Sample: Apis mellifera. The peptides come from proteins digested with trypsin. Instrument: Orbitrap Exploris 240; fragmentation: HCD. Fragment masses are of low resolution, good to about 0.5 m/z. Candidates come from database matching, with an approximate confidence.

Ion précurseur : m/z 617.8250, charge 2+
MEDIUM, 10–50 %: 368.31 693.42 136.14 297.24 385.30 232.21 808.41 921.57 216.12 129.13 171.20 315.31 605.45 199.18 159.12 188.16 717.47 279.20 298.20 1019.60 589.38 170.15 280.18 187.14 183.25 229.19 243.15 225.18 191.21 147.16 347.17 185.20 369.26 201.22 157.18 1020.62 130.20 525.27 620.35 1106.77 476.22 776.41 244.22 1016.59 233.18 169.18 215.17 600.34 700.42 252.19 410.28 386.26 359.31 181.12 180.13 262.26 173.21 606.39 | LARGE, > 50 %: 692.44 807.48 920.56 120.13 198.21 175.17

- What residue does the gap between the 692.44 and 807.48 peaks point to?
  Peak-to-peak difference 115.04; matches aspartate (D), residue mass 115.03.

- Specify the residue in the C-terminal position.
  Arginine (R).

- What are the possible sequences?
  QSVLDSGYPIR (very high)

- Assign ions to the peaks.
  y_1 +R at 175.17 | y_3 +PI at 385.30 | y_5 +GY at 605.45 | y_6 +S at 692.44 | y_7 +D at 807.48 | y_8 +L at 920.56 | y_9 +V at 1019.60 | y_10 +S at 1106.77 | b_2 +QS at 216.12 | b_3 +V at 315.31 | y_1-H2O at 157.18 | y_3-NH3 at 368.31 | b_2-H2O at 198.21 | b_3-H2O at 297.24 | b_4-H2O at 410.28 | b_5-H2O at 525.27 | a_2 at 188.16 | imm. Y at 136.14 | y_3 13C at 386.26 | y_5 13C at 606.39 | y_6 13C at 693.42 | y_7 13C at 808.41 | y_8 13C at 921.57 | y_9 13C at 1020.62

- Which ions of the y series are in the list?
  y1, y3, y5, y6, y7, y8, y9 and y10.

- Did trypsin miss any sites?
  The peptide contains none.

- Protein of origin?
  ATP synthase subunit beta (551766, A0A7M7GTH2), residues 113 to 123.